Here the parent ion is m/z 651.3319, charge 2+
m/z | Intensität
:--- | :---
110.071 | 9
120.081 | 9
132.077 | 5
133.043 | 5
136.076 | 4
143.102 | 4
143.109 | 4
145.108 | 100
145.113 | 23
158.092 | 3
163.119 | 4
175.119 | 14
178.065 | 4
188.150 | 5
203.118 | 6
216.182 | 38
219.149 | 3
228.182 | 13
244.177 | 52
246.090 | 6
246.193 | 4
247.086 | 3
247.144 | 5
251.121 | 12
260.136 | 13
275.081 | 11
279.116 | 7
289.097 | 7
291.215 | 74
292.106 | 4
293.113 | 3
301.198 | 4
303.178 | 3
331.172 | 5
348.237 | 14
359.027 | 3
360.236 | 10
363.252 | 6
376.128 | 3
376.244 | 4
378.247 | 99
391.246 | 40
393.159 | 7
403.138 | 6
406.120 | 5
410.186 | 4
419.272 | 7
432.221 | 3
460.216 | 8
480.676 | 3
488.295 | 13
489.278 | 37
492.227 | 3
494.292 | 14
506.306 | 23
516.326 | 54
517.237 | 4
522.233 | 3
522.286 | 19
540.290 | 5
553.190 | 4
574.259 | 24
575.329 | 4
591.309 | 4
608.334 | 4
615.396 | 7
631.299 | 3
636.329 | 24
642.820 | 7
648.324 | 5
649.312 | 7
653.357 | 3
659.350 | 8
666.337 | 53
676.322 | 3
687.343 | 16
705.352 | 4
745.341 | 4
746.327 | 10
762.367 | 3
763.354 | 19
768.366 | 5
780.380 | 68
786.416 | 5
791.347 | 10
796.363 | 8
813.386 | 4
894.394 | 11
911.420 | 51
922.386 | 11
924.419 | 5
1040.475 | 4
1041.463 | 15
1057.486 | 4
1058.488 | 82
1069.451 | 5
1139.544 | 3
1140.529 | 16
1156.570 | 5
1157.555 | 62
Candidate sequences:
- (+144.10)-VFMNC(+57.02)QSK(+144.10) (confident, 99%)
Formula: C50[13C]6H92N14[15N]2O15S2
Monoisotopic mass: 1300.6511 Da
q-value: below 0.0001
From protein: UDP-glucose:glycoprotein glucosyltransferase 1 (Uggt1, Q6P5E4)
Measured neutral mass: 1300.649 Da
Peak assignments: 120.08 -> imm(F), 133.04 -> imm(C(cam)), 145.11 -> intact tag, 216.18 -> a1, 244.18 -> b1, 246.09 -> int. MN, 247.09 -> int. NC(+57.02)-28, 251.12 -> int. FM-28, 275.08 -> int. NC(+57.02), 279.12 -> int. FM, 289.10 -> int. C(+57.02)Q, 291.22 -> y1, 360.24 -> y2-18, 363.25 -> a2, 376.13 -> int. C(+57.02)QS, 378.25 -> y2, 391.25 -> b2, 393.16 -> int. FMN, 403.14 -> int. NC(+57.02)Q, 406.12 -> int. MNC(+57.02), 488.30 -> y3-18, 489.28 -> y3-17, 494.29 -> a3, 506.31 -> y3, 522.29 -> b3, 553.19 -> int. FMNC(+57.02), 608.33 -> a4, 636.33 -> b4, 642.82 -> precursor-17^2+, 648.32 -> y4-18, 649.31 -> y4-17, 666.34 -> y4, 762.37 -> y5-18, 763.35 -> y5-17, 768.37 -> a5, 780.38 -> y5, 796.36 -> b5, 894.39 -> y6-17, 911.42 -> y6, 924.42 -> b6, 1040.48 -> y7-18, 1041.46 -> y7-17, 1058.49 -> y7

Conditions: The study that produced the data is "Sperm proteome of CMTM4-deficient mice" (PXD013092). Sample origin: Mus musculus. Sample details: material: sperm; itraq mix: Cmtm4 knockout and wild type. For digestion, trypsin was used. For these measurements the instrument was Q Exactive.